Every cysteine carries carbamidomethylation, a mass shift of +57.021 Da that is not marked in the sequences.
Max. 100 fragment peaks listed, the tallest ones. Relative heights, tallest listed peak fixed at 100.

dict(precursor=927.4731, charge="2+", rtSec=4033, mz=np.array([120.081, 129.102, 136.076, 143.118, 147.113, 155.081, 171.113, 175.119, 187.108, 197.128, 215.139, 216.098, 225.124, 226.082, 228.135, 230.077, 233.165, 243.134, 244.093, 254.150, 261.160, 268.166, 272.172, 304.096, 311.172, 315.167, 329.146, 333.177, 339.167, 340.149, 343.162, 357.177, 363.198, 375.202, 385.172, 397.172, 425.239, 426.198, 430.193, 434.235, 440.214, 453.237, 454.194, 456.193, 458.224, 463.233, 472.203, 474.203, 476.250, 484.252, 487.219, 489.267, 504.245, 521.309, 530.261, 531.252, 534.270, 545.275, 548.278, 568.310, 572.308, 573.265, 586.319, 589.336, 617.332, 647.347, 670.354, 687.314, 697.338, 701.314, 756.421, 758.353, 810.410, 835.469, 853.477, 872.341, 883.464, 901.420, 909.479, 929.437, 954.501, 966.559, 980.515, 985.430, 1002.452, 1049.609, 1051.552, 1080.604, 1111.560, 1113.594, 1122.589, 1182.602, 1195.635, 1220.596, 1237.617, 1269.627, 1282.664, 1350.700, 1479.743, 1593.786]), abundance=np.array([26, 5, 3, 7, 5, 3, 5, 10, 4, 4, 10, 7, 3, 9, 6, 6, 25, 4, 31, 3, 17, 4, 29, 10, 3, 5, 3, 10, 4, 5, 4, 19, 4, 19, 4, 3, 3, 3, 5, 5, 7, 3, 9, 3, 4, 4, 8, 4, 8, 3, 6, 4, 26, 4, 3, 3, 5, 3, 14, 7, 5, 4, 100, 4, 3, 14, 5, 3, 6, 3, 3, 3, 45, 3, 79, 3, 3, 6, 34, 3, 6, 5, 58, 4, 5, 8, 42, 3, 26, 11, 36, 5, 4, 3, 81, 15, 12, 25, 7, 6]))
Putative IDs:
1. FLNEIDAAAVYVNASTR | almost certain, 99%
Formula: C82H128N22O27
Calculated mass: 1852.9319 Da
Error: -0.2 ppm
Bonds covered: 14 of 16
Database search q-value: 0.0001
Protein's organism: Dehalobacter restrictus
Observed mass: 1852.932 Da
Order not fixed by the main ion series: F1-L2, S15-T16
Peaks accounted for: y12 at 1237.617, y9 at 980.515, y7 at 810.410, y10 at 1051.552, y11 at 1122.589, y8 at 909.479, int(NE) at 244.093, b4 at 504.245, Imm-F at 120.081, a2 at 233.165, y13 at 1350.700, b3 at 375.202, int(LNE) at 357.177, b2 at 261.160, y6 at 647.347, y5 at 548.278, int(EI-CO) at 215.139, y1 at 175.119, int(NE-H2O) at 226.082, int(NEID) at 472.203, a4 at 476.250, y14 at 1479.743, int(AV-CO) at 143.118, int(NE-CO) at 216.098, int(LN) at 228.135, y15 at 1593.786, b4-NH3 at 487.219, y4 at 434.235, int(AV) at 171.113, int(EI) at 243.134, int(LNE-H2O) at 339.167, y3 at 363.198, a5 at 589.336, int(DAAA) at 329.146, b5 at 617.332, y12-NH3 at 1220.596, int(EI-H2O) at 225.124, Imm-Y at 136.076, y5-NH3 at 531.252

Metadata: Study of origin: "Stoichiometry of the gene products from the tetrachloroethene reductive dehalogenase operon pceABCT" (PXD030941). Origin (species): Dehalobacter restrictus. The proteins had been digested by trypsin. Fragmentation by HCD; spectra measured on Orbitrap Exploris 480.